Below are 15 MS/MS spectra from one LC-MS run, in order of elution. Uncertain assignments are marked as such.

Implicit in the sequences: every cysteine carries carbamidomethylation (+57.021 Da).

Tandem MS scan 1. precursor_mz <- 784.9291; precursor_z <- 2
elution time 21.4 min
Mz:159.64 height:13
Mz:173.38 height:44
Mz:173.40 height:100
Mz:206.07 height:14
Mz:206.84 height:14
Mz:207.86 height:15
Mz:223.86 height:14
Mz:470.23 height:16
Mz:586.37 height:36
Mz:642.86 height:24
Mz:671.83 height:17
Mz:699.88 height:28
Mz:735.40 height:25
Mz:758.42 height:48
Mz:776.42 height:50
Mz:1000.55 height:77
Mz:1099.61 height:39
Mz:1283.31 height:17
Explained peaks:
586.37  y6
758.42  y8
1000.55  y10
1099.61  y11
642.86  y13^2
699.88  y14^2
735.40  y15^2
470.23  b5
776.42  parent-NH3^2
Peptide: VANNAVNKGDVLGAAR, probable
Modifications: none | Chemical formula: C65H113N23O22 | Calculated mass: 1567.8431 Da | Taxon: Ferrimicrobium acidiphilum | Cleavage: one end was not made by the enzyme

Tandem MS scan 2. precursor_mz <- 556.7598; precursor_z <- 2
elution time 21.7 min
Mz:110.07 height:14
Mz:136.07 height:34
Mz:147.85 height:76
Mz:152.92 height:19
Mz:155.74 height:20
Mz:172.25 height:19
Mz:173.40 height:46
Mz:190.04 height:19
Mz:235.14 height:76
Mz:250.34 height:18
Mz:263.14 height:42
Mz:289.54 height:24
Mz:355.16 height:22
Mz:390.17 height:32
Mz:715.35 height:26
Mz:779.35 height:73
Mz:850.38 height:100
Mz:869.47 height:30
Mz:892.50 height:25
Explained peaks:
779.35  y6
390.17  y6^2
850.38  y7
263.14  b2
235.14  a2
355.16  int PEQ
136.07  imm Y
Peptide: YVAPEQM[+15.9949]MK, unlikely; else YVAPEQMM[+15.9949]K, unlikely
Too few site-determining ions to place the modification firmly.

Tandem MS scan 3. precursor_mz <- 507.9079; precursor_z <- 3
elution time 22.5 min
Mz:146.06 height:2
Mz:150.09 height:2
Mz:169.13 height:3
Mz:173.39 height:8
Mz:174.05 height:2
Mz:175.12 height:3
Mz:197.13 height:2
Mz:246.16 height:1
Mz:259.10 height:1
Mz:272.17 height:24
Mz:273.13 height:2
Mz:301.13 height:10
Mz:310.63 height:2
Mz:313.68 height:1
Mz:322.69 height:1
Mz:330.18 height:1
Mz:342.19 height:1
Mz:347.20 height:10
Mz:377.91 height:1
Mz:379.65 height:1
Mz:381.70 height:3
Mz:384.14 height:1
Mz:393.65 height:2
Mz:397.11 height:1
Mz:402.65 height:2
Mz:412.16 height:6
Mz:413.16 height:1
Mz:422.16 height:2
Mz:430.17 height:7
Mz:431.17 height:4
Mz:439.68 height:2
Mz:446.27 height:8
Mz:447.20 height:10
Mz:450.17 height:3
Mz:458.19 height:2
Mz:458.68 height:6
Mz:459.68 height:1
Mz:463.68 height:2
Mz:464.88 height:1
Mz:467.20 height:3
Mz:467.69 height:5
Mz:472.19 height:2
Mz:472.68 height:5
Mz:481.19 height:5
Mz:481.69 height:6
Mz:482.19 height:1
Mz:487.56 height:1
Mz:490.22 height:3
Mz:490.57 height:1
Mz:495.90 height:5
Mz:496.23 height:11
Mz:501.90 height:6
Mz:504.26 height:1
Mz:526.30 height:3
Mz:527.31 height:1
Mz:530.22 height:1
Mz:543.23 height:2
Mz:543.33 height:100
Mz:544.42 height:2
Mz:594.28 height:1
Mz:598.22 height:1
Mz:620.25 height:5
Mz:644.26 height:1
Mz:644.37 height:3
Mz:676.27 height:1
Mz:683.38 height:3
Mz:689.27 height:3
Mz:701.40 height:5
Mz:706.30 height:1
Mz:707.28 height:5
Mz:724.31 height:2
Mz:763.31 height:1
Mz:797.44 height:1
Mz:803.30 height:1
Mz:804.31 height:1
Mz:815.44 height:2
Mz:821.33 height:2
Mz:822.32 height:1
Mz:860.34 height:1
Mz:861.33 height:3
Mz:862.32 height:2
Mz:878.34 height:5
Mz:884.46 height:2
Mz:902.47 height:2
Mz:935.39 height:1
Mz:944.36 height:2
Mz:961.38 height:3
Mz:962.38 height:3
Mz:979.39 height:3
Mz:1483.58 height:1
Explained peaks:
175.12  y1
246.16  y2
347.20  y3
446.27  y4
543.33  y5
272.17  y5^2
644.37  y6
322.69  y6^2
701.40  y7
815.44  y8
902.47  y9
301.13  b2
430.17  b3
620.25  b4
310.63  b4^2
707.28  b5
821.33  b6
878.34  b7
439.68  b7^2
979.39  b8
330.18  y3-NH3
526.30  y5-NH3
313.68  y6-H2O^2
683.38  y7-H2O
342.19  y7-H2O^2
797.44  y8-H2O
884.46  y9-H2O
412.16  b3-H2O
689.27  b5-H2O
402.65  b6-NH3^2
860.34  b7-H2O
861.33  b7-NH3
431.17  b7-NH3^2
961.38  b8-H2O
962.38  b8-NH3
481.19  b8-H2O^2
481.69  b8-NH3^2
530.22  b9-NH3^2
273.13  a2
501.90  parent-H2O^3
169.13  int PV-CO
197.13  int PV
259.10  int SNG
Peptide: HYEW[+3.9949]SNGTPVTAR, probable
Modifications: oxidation to kynurenine on W4 | Chemical formula: C66H96N20O22 | Calculated mass: 1520.7008 Da

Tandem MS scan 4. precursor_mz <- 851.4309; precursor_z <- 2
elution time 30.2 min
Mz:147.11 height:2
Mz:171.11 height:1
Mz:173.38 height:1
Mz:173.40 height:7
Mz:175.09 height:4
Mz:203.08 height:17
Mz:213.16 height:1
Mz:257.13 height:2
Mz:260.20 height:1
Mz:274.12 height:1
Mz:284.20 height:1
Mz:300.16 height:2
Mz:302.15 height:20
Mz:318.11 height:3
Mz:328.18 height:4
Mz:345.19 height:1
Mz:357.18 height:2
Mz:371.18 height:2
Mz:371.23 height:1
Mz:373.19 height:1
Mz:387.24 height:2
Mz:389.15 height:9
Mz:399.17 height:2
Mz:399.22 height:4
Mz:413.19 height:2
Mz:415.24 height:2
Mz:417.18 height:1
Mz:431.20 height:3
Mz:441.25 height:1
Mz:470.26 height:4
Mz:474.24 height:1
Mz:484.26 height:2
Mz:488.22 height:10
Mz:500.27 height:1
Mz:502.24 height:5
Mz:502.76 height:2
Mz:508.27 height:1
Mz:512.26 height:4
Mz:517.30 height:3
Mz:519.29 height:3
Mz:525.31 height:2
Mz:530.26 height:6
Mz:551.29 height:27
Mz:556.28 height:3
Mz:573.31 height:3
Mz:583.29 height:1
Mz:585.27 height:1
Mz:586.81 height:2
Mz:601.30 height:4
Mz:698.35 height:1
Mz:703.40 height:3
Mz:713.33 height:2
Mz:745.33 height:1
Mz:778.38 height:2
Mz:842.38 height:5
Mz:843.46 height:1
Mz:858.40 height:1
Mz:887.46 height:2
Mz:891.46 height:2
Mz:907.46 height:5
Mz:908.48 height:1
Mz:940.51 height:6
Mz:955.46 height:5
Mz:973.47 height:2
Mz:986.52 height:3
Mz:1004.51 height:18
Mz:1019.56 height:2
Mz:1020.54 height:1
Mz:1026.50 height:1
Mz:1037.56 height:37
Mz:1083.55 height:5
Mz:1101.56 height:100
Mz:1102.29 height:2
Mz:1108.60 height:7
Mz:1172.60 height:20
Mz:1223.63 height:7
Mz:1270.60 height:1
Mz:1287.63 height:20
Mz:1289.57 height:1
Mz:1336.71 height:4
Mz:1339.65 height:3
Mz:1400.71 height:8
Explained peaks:
147.11  y1
260.20  y2
517.30  y4
703.40  y6
907.46  y8
1004.51  y9
502.76  y9^2
1101.56  y10
551.29  y10^2
1172.60  y11
586.81  y11^2
1287.63  y12
1400.71  y13
203.08  b2
302.15  b3
415.24  b4
530.26  b5
601.30  b6
500.27  y4-NH3
843.46  y8-CH4SO
940.51  y9-CH4SO
1037.56  y10-CH4SO
1083.55  y10-H2O
519.29  y10-CH4SO^2
1108.60  y11-CH4SO
1223.63  y12-CH4SO
1270.60  y12-NH3
1336.71  y13-CH4SO
512.26  b5-H2O
583.29  b6-H2O
175.09  a2
387.24  a4
573.31  a6
171.11  int AV
213.16  int VL
284.20  int AVL
300.16  int LDA
328.18  int VLD
357.18  int VQQ[+0.9840]
389.15  int PGM[+15.9949]S
399.17  int PPGM[+15.9949]
399.22  int AVLD
470.26  int VQQ[+0.9840]I
488.22  int PGM[+15.9949]SV
585.27  int PPGM[+15.9949]SV
Peptide: MAVLDAPPGM[+15.9949]SVQQ[+0.9840]IK, possible; else MAVLDAPPGM[+15.9949]SVQ[+0.9840]QIK, unlikely; else MAVLDAPP[+15.9949]GMSVQQ[+0.9840]IK, unlikely
Too few site-determining ions to place the modification firmly.
Taxon: Ferrimicrobium acidiphilum

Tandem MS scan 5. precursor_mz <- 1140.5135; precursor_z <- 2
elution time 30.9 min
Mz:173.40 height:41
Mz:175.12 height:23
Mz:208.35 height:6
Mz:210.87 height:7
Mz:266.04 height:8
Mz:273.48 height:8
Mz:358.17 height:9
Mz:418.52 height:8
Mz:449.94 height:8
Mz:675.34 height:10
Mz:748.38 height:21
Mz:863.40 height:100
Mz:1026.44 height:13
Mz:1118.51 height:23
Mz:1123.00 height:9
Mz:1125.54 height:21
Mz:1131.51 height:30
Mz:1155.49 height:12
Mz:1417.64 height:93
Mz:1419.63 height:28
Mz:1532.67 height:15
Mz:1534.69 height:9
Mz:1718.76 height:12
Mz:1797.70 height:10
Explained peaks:
175.12  y1
675.34  y6
1125.54  y9
1417.64  y11
1532.67  y12
1718.76  y14
748.38  b6
863.40  b7
1026.44  b8
1155.49  b9
1419.63  b11
358.17  y3-NH3
1131.51  parent-H2O^2
Peptide: IYREGEDYETYWATQAER, probable
Modifications: none | Chemical formula: C101H142N26O35 | Calculated mass: 2279.0131 Da | Taxon: Ferrimicrobium acidiphilum | Cleavage: one end was not made by the enzyme

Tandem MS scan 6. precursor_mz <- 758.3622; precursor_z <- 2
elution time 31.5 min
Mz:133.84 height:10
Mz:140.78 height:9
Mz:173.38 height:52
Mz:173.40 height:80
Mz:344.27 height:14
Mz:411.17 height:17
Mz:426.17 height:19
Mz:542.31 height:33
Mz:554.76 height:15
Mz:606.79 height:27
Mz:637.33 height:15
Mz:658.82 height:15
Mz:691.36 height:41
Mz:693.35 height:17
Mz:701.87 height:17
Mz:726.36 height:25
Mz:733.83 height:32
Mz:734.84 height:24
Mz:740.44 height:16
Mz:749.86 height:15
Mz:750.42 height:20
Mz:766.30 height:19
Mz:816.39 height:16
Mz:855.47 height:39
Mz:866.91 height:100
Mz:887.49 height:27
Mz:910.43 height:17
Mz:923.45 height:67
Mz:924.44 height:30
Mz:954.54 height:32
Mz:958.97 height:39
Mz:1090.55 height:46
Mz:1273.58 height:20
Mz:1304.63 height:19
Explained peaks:
426.17  y3
766.30  y7
1273.58  y12
637.33  b6
750.42  b7
1090.55  b11
658.82  b13-H2O^2
726.36  parent-CH4SO^2
749.86  parent-NH3^2
Peptide: EILSGHLPEGGPM[+15.9949]Y, possible

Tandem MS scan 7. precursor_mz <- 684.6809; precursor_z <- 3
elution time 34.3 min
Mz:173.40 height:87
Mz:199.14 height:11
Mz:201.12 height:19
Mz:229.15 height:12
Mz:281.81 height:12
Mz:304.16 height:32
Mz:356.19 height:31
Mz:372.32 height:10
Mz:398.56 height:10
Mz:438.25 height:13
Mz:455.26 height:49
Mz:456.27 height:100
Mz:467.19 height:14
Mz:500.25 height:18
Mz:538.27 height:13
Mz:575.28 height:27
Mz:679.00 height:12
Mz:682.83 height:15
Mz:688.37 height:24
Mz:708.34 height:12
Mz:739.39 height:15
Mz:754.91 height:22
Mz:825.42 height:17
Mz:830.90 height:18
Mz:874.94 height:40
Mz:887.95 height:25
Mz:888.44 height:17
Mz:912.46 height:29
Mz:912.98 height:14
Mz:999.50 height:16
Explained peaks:
304.16  y2
575.28  y5
688.37  y6
825.42  y7
754.91  y13^2
912.46  y16^2
682.83  b12^2
739.39  b13^2
874.94  b16^2
500.25  y4-H2O
201.12  a2
679.00  parent-NH3^3
Peptide: DLN[+0.9840]EAKELALEHLGVDER, probable
Modifications: deamidation on N3 | Chemical formula: C87H142N24O33 | Calculated mass: 2051.0171 Da | Taxon: Ferrimicrobium acidiphilum

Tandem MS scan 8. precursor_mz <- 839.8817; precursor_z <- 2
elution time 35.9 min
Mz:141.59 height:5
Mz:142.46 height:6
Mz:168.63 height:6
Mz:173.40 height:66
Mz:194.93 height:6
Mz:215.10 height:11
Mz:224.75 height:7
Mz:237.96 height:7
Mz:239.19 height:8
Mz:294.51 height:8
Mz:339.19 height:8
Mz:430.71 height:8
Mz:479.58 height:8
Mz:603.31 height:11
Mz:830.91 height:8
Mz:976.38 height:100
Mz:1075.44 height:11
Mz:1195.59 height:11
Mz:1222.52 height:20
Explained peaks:
976.38  y9
1075.44  y10
1222.52  y11
215.10  b2
603.31  b5
Peptide: DVLQFVPCADDDAGR picked at isotope +1, probable
Modifications: only the fixed ones | Chemical formula: C70H108N20O26S | Calculated mass: 1676.7464 Da | Taxon: Ferrimicrobium acidiphilum

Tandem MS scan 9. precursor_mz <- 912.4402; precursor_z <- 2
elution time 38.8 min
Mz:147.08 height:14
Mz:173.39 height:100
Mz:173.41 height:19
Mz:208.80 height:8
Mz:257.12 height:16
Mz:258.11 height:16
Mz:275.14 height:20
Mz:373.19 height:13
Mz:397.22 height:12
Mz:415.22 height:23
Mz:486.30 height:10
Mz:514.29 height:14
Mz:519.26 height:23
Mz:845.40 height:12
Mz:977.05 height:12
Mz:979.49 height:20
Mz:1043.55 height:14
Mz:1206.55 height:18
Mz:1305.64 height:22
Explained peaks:
147.08  y1
275.14  y2
519.26  y4
979.49  y8
415.22  b4
514.29  b5
845.40  b8
1206.55  b11
1305.64  b12
257.12  y2-H2O
258.11  y2-NH3
486.30  a5
373.19  int MLQ
Peptide: ATELVESDPTYVMLQQ, probable
Modifications: none | Chemical formula: C79H126N18O29S | Calculated mass: 1822.8659 Da | Taxon: Ferrimicrobium acidiphilum | Cleavage: one end was not made by the enzyme

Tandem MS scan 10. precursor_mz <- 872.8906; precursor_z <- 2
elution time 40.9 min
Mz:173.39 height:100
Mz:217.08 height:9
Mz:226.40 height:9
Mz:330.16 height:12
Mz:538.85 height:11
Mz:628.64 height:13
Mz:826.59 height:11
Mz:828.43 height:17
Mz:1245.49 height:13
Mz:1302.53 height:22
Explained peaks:
1245.49  y11
1302.53  y12
217.08  b2
330.16  b3
Peptide: TDILGAEDAFGDMDFK, probable
Modifications: none | Chemical formula: C76H113N17O28S | Calculated mass: 1743.7662 Da | Taxon: Ferrimicrobium acidiphilum | Cleavage: one end was not made by the enzyme

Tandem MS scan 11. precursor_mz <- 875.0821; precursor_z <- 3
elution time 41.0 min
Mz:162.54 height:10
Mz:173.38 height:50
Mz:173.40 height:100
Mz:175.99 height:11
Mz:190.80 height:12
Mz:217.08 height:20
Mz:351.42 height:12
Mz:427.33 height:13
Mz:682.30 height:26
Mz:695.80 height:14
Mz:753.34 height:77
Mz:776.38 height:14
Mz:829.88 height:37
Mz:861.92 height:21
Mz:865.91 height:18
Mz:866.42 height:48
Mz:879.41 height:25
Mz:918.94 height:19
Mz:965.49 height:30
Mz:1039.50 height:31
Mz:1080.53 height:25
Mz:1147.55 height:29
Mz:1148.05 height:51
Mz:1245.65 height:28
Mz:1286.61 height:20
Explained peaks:
682.30  y5
753.34  y6
866.42  y7
965.49  y8
1080.53  y9
918.94  y15^2
1039.50  y17^2
1147.55  y19^2
217.08  b2
1286.61  b11
829.88  b14^2
879.41  b15^2
1148.05  y19^2 13C
Peptide: SELSQ[+0.9840]QIDRLDQEDVLAEFCAR, likely; else SELSQQ[+0.9840]IDRLDQEDVLAEFCAR, unlikely
Too few site-determining ions to place the modification firmly.
Taxon: Ferrimicrobium acidiphilum

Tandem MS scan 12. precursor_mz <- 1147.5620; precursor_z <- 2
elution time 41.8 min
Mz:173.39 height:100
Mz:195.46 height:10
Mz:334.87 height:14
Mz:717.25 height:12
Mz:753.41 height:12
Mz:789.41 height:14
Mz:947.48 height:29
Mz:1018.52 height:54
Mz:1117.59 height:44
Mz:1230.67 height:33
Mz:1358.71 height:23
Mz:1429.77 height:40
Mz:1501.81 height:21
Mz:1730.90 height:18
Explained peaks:
789.41  y7
947.48  y9
1018.52  y10
1117.59  y11
1230.67  y12
1429.77  y14
1730.90  y17
Peptide: EGFTETEAAQLVASAGIEEVSR, probable
Modifications: none | Chemical formula: C97H156N26O38 | Calculated mass: 2293.1074 Da | Taxon: Ferrimicrobium acidiphilum | Cleavage: one end was not made by the enzyme

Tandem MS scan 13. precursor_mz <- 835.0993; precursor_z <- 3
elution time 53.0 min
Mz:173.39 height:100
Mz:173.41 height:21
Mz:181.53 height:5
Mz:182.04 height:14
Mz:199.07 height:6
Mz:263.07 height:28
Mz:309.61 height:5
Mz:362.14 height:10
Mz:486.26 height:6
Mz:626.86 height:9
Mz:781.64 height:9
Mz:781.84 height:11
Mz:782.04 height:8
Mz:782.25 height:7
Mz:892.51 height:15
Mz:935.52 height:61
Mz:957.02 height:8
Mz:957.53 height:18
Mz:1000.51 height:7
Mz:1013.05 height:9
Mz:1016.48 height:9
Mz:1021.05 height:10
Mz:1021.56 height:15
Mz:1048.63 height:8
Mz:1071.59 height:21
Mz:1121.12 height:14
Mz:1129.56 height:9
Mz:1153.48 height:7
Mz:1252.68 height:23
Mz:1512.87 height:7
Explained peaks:
935.52  y7
1252.68  y10
626.86  y10^2
1512.87  y12
892.51  y15^2
957.02  y16^2
1021.05  y17^2
1071.59  y18^2
1121.12  y19^2
263.07  b2
362.14  b3
199.07  b2-CH4SO
Peptide: DM[+15.9949]VTQQ[+0.9840]LGTFLGFIPHWNIIR, likely; else DM[+15.9949]VTQ[+0.9840]QLGTFLGFIPHWNIIR, unlikely
Too few site-determining ions to place the modification firmly.
Taxon: Ferrimicrobium acidiphilum

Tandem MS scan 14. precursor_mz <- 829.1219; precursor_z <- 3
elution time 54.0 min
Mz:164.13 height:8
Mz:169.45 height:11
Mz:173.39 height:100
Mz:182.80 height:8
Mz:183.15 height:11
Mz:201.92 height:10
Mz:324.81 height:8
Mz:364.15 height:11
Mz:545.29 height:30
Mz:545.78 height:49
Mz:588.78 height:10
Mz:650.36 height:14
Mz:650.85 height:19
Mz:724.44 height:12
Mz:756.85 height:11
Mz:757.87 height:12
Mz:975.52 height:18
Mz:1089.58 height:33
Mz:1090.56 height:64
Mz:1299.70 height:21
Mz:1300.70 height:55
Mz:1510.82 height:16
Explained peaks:
1090.56  y10
545.78  y10^2
1300.70  y12
650.85  y12^2
1510.82  y14
975.52  b9
Peptide: YQAVPVLGFPIPLPGDAFQ[+0.9840]VLSR, possible

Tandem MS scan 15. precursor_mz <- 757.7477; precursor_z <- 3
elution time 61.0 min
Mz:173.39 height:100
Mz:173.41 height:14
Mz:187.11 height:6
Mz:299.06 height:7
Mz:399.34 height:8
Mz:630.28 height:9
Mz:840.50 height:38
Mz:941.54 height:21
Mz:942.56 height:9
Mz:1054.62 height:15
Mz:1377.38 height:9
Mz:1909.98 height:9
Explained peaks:
840.50  y8
941.54  y9
1054.62  y10
187.11  a2
Peptide: DVDSIVATMATLLTPVDVAAIR, possible

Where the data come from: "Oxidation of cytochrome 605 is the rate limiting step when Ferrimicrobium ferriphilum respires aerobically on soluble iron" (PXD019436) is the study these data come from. The specimen is from Ferrimicrobium acidiphilum DSM 19497. Peptides were produced with trypsin as the protease. Instrument and fragmentation method: Orbitrap Fusion, HCD.